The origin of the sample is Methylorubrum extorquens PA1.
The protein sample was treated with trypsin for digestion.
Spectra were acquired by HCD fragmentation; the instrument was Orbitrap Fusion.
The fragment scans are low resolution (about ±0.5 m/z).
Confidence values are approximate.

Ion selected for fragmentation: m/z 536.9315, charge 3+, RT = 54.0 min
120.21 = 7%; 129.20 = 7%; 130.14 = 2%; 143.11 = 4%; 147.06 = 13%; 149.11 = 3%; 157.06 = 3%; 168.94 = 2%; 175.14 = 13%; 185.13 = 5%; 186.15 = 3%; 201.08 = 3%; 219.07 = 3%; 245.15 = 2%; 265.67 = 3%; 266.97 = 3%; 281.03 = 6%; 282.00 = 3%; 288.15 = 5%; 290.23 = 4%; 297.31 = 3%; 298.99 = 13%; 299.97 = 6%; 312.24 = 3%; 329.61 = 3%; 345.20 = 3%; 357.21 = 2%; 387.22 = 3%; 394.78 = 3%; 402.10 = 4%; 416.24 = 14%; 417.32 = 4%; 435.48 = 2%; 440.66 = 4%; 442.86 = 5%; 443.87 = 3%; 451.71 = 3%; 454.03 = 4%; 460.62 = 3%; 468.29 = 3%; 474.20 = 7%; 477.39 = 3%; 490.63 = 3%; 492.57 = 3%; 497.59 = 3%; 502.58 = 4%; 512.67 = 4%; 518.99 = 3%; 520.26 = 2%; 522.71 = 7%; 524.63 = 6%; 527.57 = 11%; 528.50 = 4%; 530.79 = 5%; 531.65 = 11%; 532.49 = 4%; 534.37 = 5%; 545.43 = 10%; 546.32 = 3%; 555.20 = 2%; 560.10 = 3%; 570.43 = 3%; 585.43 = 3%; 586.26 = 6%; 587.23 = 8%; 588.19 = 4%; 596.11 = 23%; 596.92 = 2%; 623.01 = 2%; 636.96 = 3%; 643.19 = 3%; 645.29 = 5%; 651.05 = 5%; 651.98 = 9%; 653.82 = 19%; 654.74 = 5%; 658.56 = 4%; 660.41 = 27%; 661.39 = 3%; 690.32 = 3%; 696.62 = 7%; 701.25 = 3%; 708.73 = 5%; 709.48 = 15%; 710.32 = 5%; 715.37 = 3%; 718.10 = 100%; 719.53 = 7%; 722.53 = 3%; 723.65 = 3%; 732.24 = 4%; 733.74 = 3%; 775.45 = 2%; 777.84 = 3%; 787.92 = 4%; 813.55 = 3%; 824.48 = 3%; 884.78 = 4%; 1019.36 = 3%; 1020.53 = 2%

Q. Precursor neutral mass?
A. In daltons, 1607.773, from (m/z − 1.00728) × 3.

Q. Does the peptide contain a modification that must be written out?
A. Yep: carbamylation on the N-terminus.

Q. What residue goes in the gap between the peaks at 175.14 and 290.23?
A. They sit 115.09 apart, and that matches aspartate (D) (residue mass 115.03).

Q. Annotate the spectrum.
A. 147.06 (y1 or a1), 175.14 (b1), 290.23 (b2), 416.24 (y3), 417.32 (y3 iso1), 545.43 (y4), 546.32 (y4 iso1), 596.11 (y9^2), 653.82 (b10^2), 658.56 (y5), 660.41 (y10^2), 690.32 (b5), 718.10 (y11^2)

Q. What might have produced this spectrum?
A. [Carbamyl]-MDEDRFNIELRK
Reliability: highly likely, 90%

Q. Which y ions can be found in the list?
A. y3, y4, y5, y9, y10 and y11.

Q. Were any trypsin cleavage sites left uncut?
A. 2 in total, after R5 and R11.

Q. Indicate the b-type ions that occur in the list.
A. b1, b2, b5 and b10.

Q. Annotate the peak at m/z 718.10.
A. The identity of the m/z 718.10 peak is y11^2: the last 11 residues (DEDRFNIELRK), charge 2+.